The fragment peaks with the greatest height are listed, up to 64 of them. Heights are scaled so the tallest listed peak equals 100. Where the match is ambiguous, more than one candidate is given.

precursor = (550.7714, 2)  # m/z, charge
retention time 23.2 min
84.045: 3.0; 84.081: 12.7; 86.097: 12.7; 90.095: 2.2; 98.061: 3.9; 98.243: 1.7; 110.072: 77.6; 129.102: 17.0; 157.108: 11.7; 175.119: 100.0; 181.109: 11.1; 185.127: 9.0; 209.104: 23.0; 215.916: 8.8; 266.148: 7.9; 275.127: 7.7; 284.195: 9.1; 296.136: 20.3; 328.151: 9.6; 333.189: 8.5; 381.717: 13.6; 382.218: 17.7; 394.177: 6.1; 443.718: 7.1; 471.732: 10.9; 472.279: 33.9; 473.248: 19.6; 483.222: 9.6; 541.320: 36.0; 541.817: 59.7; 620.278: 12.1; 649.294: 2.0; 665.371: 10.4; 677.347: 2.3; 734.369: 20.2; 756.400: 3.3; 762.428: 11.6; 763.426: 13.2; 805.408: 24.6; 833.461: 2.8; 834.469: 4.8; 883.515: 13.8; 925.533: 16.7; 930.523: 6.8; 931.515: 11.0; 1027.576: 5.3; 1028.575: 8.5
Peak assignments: {"y1 +R[Label:13C(6)15N(4)]": 185.127, "y2 +V": 284.195, "y5 +TYE": 677.347, "y6 +G": 734.369, "y7 +A": 805.408, "y8++ +H": 471.732, "b3 +SAH": 296.136, "immonium E-H2O": 84.045, "immonium H": 110.072}
Leading candidate: SAHAGTYEVR[Label:13C(6)15N(4)] (0.99)
Mods: a heavy SILAC label on R10 | Intensity explained: 24% | Bond coverage: 6 of 9 | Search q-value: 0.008 | Protein match: Translocon-associated protein subunit delta (Ssr4, Q62186) | Species: Mus musculus | Precursor neutral mass: 1099.528 Da

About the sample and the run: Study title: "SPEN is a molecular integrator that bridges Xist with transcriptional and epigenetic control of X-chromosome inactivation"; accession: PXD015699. Sample origin: Mus musculus. Sample details: material: nuclear extract; extract: GFP-trap immunoprecipitate. The digesting enzyme was trypsin. For these measurements the instrument was Q Exactive HF-X and fragmentation was done by HCD.